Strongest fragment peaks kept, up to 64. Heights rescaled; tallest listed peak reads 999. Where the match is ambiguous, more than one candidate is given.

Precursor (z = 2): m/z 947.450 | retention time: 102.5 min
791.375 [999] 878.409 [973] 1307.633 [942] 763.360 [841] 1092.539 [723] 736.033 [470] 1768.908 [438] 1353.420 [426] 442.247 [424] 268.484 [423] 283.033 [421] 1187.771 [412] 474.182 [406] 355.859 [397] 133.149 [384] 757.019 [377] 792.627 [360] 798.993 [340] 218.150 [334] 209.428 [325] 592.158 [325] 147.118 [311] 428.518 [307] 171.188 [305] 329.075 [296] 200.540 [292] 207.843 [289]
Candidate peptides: {"AASDELSQTISPMVMDAK": "90%"}
Share of listed intensity explained: 35%
Precursor neutral mass: 1892.885 Da
Ion assignments: 791.375 [y7], 878.409 [y8], 1307.633 [y12], 1092.539 [y10], 474.182 [b5], 218.150 [y2]

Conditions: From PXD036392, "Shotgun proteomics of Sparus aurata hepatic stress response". Sample source (organism): Sparus aurata. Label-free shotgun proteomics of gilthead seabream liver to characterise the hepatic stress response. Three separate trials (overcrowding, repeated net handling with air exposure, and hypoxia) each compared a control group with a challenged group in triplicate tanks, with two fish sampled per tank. Proteolysis was carried out with trypsin. Run on Q Exactive.